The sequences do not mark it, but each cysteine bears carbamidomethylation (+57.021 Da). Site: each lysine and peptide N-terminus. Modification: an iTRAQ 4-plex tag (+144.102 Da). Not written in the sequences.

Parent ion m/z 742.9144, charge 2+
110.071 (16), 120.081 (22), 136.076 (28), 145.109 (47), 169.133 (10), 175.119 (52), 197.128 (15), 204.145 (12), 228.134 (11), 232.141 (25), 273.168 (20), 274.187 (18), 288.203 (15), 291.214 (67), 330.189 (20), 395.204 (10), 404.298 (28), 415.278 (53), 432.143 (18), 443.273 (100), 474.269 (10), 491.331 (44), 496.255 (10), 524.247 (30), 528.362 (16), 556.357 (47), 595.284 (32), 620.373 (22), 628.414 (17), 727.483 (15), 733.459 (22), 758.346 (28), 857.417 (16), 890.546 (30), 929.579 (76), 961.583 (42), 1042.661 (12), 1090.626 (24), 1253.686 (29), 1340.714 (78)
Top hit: SYEAYVLNIIR - 99%
PTMs: only the fixed ones
Calculated monoisotopic mass: 1483.8157 Da
Error: -1.0 ppm
Share of listed intensity explained: 39%
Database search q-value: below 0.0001
Protein's organism: Mus musculus
Precursor neutral mass: 1483.814 Da
Order not shown by the fragments: L7-I9
Matched peaks: 136.076 -> immonium Y, 145.109 -> cleaved tag, 175.119 -> y1, 204.145 -> a1, 232.141 -> b1, 288.203 -> y2, 395.204 -> b2, 496.255 -> a3, 524.247 -> b3, 595.284 -> b4, 628.414 -> y5, 727.483 -> y6, 758.346 -> b5, 857.417 -> b6, 890.546 -> y7, 961.583 -> y8, 1090.626 -> y9, 1253.686 -> y10

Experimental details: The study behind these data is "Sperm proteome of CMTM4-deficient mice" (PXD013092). Sample: Mus musculus. Recorded for this sample: material: sperm; itraq mix: Cmtm4 knockout and wild type. Proteins were digested with trypsin. Data acquired on Q Exactive.